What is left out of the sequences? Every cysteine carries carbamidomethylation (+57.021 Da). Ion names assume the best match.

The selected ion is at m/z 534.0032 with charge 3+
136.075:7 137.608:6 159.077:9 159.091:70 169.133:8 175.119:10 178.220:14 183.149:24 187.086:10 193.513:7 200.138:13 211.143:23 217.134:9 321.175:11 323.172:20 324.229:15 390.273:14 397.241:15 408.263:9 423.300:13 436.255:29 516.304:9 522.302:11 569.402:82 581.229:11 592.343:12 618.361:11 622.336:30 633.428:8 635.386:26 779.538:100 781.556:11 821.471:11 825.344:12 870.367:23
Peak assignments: imm. W (159.091); internal-PL-CO (183.149); b2 (200.138); internal-PL (211.143); b5-H2O 2+ (217.134); internal-PGPA (323.172); internal-LPL (324.229); y7 2+ (390.273); internal-PGPAL (436.255); b10 2+ (516.304); b6 (522.302); y5 (569.402); b7-NH3 (618.361); internal-PGPALW (622.336); internal-PLPLLV (633.428); b7 (635.386); y7 (779.538); b8 (821.471)
Peptide call: AKPGPALWPLPLLVK
Estimated probability: 85%
Other possibilities: none
Mods: none
Chemical formula: C80H130N18O16
Monoisotopic mass: 1598.9912 Da
Mass error: -2.2 ppm
Matched intensity: 73%
Protein's organism: Homo sapiens
Termini: one end was not made by the enzyme
Residues whose order the peaks leave open: A1-K2, P3-A6, P9-L10, P11-K15

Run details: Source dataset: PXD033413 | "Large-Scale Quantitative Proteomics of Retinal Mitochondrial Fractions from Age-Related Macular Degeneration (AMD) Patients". Derived from Homo sapiens. Conditions of this sample: material: retinal pigment epithelium, organelle-enriched fraction; clinical group: early AMD (Minnesota Grading System stage 2). Proteolysis: trypsin. Spectra were acquired on Orbitrap Fusion Lumos.